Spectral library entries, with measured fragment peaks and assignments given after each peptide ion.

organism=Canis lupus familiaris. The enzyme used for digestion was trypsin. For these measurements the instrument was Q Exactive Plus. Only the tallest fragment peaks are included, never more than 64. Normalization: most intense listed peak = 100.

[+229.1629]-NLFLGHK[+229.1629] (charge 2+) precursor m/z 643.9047
110.072,12 (imm H)
112.087,9
115.087,4
116.071,6
157.133,7
158.092,7
158.134,4
159.133,5
175.119,50
175.156,6
176.159,9
185.165,3
188.159,12
213.087,4
229.166,4
230.114,3
230.170,100 (tag ion)
255.109,3
273.118,5
315.260,8
316.219,12 (a1)
343.254,16
344.214,45 (b1)
370.171,11
376.276,35 (y1)
387.199,7
429.302,18 (a2)
442.240,9
456.344,9
457.296,36 (b2)
513.334,17 (y2)
528.266,14
555.409,4
570.355,30 (y3)
576.370,9 (a3)
604.367,30 (b3)
629.295,7
630.313,4
634.896,4 (prec-H2O++)
635.390,8 (prec-NH3++)
670.433,11
683.440,17 (y4)
689.463,4
709.362,4
717.450,16 (b4)
727.376,14
756.915,5
774.473,12 (b5)
830.508,15 (y5)
872.493,7
876.947,4
883.535,4 (a6)
885.456,3
885.945,4
911.529,5 (b6)
929.538,4
943.595,6 (y6)
1057.635,5
1111.647,4
1112.659,4
1127.646,3
1128.673,17
1129.674,19
1130.675,25
Posterior probability: 99%